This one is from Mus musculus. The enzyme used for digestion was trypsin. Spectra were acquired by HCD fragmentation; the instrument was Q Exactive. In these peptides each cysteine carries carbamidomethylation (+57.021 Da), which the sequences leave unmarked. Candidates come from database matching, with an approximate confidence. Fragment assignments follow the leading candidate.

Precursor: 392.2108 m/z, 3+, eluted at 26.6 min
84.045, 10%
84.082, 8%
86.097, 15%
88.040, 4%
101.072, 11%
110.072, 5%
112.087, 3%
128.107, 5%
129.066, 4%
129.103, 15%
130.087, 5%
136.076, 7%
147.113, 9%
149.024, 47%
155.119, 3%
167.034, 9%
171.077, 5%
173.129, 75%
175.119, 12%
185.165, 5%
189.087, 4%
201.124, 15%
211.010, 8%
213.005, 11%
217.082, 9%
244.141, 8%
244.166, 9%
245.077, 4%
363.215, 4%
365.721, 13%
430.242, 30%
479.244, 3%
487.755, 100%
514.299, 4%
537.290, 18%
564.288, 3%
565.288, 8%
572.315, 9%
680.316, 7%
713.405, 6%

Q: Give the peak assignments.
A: 175.119 y1 +R; 365.721 y6 2+; 430.242 y7 2+ +E; 487.755 y8 2+ +D; 537.290 y9 2+ +V; 201.124 b2 +TV; 713.405 y6-NH3; 479.244 y8-NH3 2+; 173.129 a2; 189.087 internal-ES-CO; 217.082 internal-ES; 245.077 internal-DE; 84.045 imm(E-H2O); 86.097 imm(L/I); 88.040 imm(D); 101.072 imm(Q); 112.087 imm(R-NH3)

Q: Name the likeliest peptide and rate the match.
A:
* TVDESARIQR 99%

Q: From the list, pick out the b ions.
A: b2.

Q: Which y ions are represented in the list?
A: y1, y6, y7, y8 and y9.

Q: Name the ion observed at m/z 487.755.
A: The peak at m/z 487.755 comes from y8 2+, that is, the last 8 residues (DESARIQR), charge 2+.

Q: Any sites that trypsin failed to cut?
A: Uncut after R7; total 1.